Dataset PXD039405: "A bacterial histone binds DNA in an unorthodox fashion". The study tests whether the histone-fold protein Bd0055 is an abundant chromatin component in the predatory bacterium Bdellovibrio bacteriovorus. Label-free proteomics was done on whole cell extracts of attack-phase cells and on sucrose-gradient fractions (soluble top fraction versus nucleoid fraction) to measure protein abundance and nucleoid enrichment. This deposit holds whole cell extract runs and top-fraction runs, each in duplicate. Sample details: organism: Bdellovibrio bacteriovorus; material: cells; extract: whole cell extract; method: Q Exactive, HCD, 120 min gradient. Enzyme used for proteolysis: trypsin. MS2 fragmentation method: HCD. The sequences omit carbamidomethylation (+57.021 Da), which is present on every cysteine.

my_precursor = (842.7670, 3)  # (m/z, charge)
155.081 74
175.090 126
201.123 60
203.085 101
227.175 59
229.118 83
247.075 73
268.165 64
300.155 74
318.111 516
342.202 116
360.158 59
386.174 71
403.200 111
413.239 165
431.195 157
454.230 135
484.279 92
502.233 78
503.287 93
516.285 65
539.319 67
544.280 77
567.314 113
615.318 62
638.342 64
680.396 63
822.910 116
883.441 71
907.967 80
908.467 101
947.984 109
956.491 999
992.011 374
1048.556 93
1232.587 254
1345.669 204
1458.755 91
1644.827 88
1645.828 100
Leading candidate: AMDLLAPGIGEIIGGSQREDNLEK
Confidence in the match: 0.90
Not ruled out: none
Mods: none
Explained intensity: 91%
Protein: Asparagine--tRNA ligase (asnS, Q6MP15)
Protein positions: 427-450
Measured neutral mass: 2525.279 Da
Order taken from the database: A1-M2, G8-I9, G10-E11, G14-D20, N21-K24
Peak annotations:
y4+	503.287
y11+	1232.587
y12+ +I	1345.669
y13+ +I	1458.755
y15+ +GE	1644.827
y15++	822.910
y17++ +GI	907.967
y18++ +P	956.491
y19++ +A	992.011
y20++ +L	1048.556
b2+ +AM	203.085
b3+ +D	318.111
b4+ +L	431.195
b5+ +L	544.280
b6+ +A	615.318
y18-NH3++	947.984
a2+	175.090
a4+	403.200
a5+	516.285
internal-PG	155.081
internal-DL-CO	201.123
internal-LL	227.175
internal-DL	229.118
internal-MD	247.075
internal-PGI	268.165
internal-IGE	300.155
internal-DLL	342.202
internal-MDL	360.158
internal-DLLA	413.239
internal-PGIGE	454.230
internal-PGIGEI	567.314
y17++ isotope	908.467
y15+ isotope	1645.828